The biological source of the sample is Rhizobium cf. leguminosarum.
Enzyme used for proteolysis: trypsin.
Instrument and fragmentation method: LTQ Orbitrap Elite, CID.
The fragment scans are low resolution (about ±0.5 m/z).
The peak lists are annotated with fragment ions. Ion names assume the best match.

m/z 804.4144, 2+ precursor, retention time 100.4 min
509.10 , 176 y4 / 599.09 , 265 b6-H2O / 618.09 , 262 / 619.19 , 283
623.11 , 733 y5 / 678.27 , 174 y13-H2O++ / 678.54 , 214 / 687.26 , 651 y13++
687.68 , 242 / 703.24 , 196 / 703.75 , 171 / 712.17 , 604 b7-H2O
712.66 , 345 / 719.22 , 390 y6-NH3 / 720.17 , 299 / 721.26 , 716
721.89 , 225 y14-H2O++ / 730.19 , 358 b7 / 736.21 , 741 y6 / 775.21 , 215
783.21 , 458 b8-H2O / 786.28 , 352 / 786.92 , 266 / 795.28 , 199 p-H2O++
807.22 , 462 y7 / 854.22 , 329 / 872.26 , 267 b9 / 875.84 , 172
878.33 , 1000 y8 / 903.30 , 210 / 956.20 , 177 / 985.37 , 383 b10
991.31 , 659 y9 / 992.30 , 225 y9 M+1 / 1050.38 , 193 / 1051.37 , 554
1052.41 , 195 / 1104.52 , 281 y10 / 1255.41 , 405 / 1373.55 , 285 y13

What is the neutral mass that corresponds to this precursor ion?
1606.814 Da, calculated as (m/z − 1.00728) × 2.

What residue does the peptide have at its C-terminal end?
R = arginine.

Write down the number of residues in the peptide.
Peptide length = 15 residues.

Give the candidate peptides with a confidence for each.
  M[Oxidation]SPATLLAALNNYGR: 99%

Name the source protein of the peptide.
Argininosuccinate synthase (argG, A0ABR6GDQ3, Rhizobium laguerreae), residues 242 to 256; it is shared, with other genes numbering 1.

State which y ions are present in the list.
y4, y5, y6, y7, y8, y9, y10 and y13.

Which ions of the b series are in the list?
b7, b9 and b10.